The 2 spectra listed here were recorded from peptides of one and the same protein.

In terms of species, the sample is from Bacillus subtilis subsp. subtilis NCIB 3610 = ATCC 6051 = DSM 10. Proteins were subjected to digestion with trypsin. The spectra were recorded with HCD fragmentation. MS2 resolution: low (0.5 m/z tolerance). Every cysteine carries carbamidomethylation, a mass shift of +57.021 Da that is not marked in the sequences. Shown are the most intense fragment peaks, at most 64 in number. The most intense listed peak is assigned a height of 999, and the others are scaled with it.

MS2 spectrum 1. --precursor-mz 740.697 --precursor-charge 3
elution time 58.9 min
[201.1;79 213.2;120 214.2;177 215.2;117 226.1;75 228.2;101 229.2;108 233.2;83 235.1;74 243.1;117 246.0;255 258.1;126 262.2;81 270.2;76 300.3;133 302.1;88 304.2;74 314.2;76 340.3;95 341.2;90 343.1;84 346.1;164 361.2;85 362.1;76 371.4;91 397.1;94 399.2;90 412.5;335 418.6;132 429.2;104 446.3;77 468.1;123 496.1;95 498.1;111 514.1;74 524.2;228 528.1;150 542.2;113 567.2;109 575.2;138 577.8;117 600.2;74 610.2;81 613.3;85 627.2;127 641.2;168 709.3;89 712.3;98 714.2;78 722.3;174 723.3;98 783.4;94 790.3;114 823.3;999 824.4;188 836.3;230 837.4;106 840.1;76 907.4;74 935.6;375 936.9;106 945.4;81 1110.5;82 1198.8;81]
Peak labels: b_2 or y_2-H2O = 228.2, y_2 = 246.0, y_3-H2O = 343.1, y_3 = 361.2, y_7++ = 412.5, b_7++ = 418.6, b_8++ = 468.1, y_4 = 524.2, b_9++ = 542.2, b_5 = 575.2, y_6-NH3 = 709.3, b_6 = 722.3, b_6 13C = 723.3, y_7 = 823.3, y_7 13C = 824.4, b_7 = 836.3, b_7 13C = 837.4, a_8 = 907.4, b_8 = 935.6
Possible sequences:
#1 RAFSLFNVFDTVPSDYDAR, probability 0.99

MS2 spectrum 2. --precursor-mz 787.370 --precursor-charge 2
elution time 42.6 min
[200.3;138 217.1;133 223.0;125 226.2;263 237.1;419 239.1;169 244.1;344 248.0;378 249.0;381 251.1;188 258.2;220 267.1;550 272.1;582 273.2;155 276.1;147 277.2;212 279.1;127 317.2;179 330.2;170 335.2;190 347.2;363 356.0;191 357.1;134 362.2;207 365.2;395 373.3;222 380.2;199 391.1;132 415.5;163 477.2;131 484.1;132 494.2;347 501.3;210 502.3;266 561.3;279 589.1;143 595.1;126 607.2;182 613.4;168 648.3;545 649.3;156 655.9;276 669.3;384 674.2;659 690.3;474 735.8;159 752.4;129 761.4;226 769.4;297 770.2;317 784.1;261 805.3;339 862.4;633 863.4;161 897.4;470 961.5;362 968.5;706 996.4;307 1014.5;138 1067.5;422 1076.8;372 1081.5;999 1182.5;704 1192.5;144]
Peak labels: b_2 = 248.0, y_2 = 272.1, b_3 = 335.2, y_3 = 373.3, y_4-NH3 = 484.1, y_4 = 501.3, b_5-H2O = 595.1, y_5 = 648.3, y_5 13C = 649.3, y_6 = 761.4, y_7 = 862.4, y_7 13C = 863.4, y_8 = 961.5
Possible sequences:
#1 SCSYDVTIFQTPR, probability 0.99

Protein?
Uncharacterized protein YodL (yodL, O30472).

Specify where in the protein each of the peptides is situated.
SCSYDVTIFQTPR (10-22), RAFSLFNVFDTVPSDYDAR (48-66).

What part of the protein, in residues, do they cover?
Together they cover 32 out of 104 residues (31%).